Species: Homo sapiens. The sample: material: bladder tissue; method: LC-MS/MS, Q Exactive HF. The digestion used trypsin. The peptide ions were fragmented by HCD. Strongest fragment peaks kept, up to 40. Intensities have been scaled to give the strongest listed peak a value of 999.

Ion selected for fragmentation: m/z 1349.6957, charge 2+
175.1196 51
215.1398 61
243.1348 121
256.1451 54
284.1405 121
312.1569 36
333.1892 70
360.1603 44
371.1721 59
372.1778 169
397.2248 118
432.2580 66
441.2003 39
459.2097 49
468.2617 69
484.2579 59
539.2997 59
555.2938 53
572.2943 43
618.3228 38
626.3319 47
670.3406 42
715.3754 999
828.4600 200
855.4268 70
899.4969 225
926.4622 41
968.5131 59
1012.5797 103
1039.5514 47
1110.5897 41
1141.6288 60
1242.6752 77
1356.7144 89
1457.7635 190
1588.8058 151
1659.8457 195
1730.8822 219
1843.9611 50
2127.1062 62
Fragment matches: 175.12 = y(1), 333.19 = y(3), 432.26 = y(4), 618.32 = y(6), 715.38 = y(7), 828.46 = y(8), 899.50 = y(9), 1012.58 = y(10), 1141.63 = y(11), 1242.68 = y(12), 1356.71 = y(13), 1457.76 = y(14), 1588.81 = y(15), 1659.85 = y(16), 1730.88 = y(17), 1843.96 = y(18), 2127.11 = y(20), 243.13 = b(2), 372.18 = b(3), 572.29 = b(5), 855.43 = b(7), 968.51 = b(8), 1039.55 = b(9), 1110.59 = b(10), 215.14 = a(2), 256.15 = internal PW-CO, 284.14 = internal PW, 371.17 = internal SPW, 397.22 = internal PWL, 459.21 = internal EEIS, 468.26 = internal PWLA, 484.26 = internal ISPW, 539.30 = internal PWLAA, 670.34 = internal PWLAAM
Best match: LEEISPWLAAMTNTEIALPGEVSAR, firm
Monoisotopic mass: 2697.3684 Da
Precursor mass error: +3.1 ppm
Share of listed intensity explained: 94%
Backbone bonds with an ion: 19 of 24
Measured neutral mass: 2697.377 Da
Order not fixed by the main ion series: L1-E2, I4-S5, P6-W7, G20-E21, S23-A24